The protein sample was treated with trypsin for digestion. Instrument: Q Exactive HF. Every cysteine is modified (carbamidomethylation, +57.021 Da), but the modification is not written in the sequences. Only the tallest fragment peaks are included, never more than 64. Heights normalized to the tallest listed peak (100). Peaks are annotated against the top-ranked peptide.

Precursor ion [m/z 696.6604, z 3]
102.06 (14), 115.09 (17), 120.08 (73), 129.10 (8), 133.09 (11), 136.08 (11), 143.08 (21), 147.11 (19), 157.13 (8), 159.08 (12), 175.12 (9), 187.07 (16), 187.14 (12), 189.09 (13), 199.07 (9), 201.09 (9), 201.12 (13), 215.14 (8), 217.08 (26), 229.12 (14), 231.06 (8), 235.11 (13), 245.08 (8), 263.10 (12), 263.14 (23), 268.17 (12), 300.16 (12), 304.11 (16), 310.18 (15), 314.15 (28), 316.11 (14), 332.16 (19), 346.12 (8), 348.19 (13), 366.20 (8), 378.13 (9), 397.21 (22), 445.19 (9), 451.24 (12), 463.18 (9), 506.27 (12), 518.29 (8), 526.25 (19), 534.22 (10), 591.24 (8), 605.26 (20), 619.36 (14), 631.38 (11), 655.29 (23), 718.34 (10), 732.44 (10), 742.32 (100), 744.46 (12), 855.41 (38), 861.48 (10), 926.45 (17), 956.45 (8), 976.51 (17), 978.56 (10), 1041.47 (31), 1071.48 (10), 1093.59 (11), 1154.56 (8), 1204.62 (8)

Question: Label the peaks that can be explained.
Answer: y1 = 147.11, y2 = 310.18, y3 = 397.21, y4 = 526.25, y5 = 655.29, y6 = 742.32, y7 = 855.41, y8 = 926.45, y9 = 1041.47, y10 = 1154.56, b2 = 143.08, b5 = 534.22, b6 = 605.26, b7 = 718.34, y1-H2O = 129.10, a2 = 115.09, DA-CO internal = 159.08, DA internal = 187.07, SE-CO internal = 189.09, SE-H2O internal = 199.07, EA internal = 201.09, IS internal = 201.12, SE internal = 217.08, LD internal = 229.12, FD-CO internal = 235.11, DE internal = 245.08, FD internal = 263.10, LDA internal = 300.16, DEA internal = 316.11, SEE internal = 346.12, SELD internal = 445.19, AFDE internal = 463.18, imm. E = 102.06, imm. F = 120.08, imm. Y = 136.08

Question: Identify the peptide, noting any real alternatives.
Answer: AAFDEAISELDALSEESYK (confidence 0.99)

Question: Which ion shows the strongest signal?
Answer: The ion y6 gives the peak at m/z 742.32; it corresponds to the last 6 residues (SEESYK), charge 1+.

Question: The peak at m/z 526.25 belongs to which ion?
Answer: m/z 526.25 is assigned as y4, that is, the last 4 residues (ESYK), charge 1+.

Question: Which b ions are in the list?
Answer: b2, b5, b6 and b7.